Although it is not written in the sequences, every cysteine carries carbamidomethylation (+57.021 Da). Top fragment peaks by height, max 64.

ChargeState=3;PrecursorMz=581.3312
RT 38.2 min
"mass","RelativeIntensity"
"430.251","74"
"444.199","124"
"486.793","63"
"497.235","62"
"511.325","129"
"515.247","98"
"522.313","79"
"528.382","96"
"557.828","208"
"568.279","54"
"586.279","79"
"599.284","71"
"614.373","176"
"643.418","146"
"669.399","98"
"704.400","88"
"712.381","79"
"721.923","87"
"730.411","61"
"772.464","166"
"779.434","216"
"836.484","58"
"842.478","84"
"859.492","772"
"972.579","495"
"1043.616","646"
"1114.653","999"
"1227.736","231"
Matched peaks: y7 (859.492); y7(2+) (430.251); y8 +I (972.579); y8(2+) (486.793); y9 +A (1043.616); y9(2+) (522.313); y10 +A (1114.653); y10(2+) (557.828); y12-H2O(2+) (669.399)
Candidates:
1) EKELQAAIVENEKLK	65%
2) EKEQLAAIVENEKLK	20%
Two adjacent residues could be the other way round.
Observed mass: 1740.972 Da

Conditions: Taxon: Arabidopsis thaliana. Experimental condition: strain: Col-0; time: 2.5 weeks growth; medium: soil, 16 hour photoperiod. Digestion was done with trypsin. MS/MS acquired on Q Exactive.